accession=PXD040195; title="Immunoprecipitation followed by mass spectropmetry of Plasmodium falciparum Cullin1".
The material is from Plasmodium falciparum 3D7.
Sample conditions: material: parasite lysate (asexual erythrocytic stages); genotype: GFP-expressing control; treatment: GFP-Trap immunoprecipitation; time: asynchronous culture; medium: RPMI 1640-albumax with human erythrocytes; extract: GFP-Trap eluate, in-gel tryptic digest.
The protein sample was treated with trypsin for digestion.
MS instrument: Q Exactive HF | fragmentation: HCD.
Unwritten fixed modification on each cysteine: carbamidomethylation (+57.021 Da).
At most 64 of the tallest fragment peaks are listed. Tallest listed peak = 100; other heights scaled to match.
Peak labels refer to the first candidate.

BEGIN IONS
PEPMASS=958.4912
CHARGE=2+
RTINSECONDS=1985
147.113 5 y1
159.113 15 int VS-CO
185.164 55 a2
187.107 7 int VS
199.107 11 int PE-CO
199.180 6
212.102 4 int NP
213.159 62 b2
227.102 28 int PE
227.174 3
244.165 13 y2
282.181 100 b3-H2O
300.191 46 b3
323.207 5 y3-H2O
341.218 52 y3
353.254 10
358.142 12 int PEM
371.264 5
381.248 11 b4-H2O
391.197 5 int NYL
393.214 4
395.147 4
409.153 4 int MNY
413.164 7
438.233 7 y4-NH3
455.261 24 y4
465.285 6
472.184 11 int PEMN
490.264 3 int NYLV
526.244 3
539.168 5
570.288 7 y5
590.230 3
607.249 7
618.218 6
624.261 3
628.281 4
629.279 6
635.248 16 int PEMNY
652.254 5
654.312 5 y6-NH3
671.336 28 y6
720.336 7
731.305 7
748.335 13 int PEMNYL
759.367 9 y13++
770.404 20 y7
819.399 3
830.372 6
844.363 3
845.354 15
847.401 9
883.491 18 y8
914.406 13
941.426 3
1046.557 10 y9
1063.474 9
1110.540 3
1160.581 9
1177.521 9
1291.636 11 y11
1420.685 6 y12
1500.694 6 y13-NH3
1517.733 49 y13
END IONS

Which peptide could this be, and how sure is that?
* LVSVPEMNYLVTDNPPK [confident]

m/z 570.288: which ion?
Ion y5 is the peak at m/z 570.288: the last 5 residues (DNPPK), charge 1+.